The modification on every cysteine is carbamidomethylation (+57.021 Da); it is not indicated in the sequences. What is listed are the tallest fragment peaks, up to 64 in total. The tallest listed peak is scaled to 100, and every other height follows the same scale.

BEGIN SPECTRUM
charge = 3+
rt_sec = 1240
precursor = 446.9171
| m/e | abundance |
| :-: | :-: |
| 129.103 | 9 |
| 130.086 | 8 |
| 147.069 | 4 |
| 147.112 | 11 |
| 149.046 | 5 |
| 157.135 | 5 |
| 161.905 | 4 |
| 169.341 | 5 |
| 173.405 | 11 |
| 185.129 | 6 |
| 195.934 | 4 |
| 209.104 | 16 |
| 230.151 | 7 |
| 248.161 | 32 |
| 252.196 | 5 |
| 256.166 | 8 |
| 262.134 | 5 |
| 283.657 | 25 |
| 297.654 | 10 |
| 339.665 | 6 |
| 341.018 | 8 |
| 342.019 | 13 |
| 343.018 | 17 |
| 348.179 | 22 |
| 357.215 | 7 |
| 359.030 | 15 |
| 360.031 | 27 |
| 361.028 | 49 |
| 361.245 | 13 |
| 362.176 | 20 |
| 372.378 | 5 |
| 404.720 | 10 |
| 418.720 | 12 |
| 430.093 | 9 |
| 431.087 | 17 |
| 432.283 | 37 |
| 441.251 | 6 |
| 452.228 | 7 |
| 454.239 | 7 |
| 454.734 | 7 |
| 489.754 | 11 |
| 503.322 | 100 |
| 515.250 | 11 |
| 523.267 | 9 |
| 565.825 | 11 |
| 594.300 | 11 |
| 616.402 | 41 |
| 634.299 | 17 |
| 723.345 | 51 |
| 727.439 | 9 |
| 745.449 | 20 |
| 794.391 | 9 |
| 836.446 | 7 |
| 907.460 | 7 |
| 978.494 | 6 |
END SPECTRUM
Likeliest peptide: AHKDAAEIAAITK, probability 99%
Mods: none
Formula: C58H99N17O19
Calculated mass: 1337.7303 Da
Intensity explained: 61%
Bond coverage: 10 of 12
Source protein: Aminopeptidase YpdF (ypdF, A0A0D8FS76)
Fragment assignments:
129.103  y1-H2O
130.086  y1-NH3
147.112  y1
157.135  int. IA-CO
185.129  int. IA
209.104  b2
230.151  y2-H2O
248.161  y2
256.166  int. IAA
262.134  b5^2+
297.654  b6^2+
357.215  int. AAIT
361.245  y3
362.176  b7^2+
418.720  b8^2+
432.283  y4
452.228  b4
454.239  b9^2+
489.754  b10^2+
503.322  y5
523.267  b5
565.825  y11^2+
594.300  b6
616.402  y6
723.345  b7
727.439  y7-H2O
745.449  y7
907.460  b9
978.494  b10

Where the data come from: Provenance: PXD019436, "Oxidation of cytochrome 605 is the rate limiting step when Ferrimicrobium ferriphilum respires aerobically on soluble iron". Taxon: Ferrimicrobium acidiphilum DSM 19497. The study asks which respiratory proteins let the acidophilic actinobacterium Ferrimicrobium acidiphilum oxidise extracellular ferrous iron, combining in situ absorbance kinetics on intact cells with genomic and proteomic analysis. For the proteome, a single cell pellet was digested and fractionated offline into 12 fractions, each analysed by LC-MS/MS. Experimental condition: strain: DSM 19497; material: cells. Proteins were proteolysed with trypsin. Tandem mass spectra were obtained on Orbitrap Fusion by means of HCD fragmentation.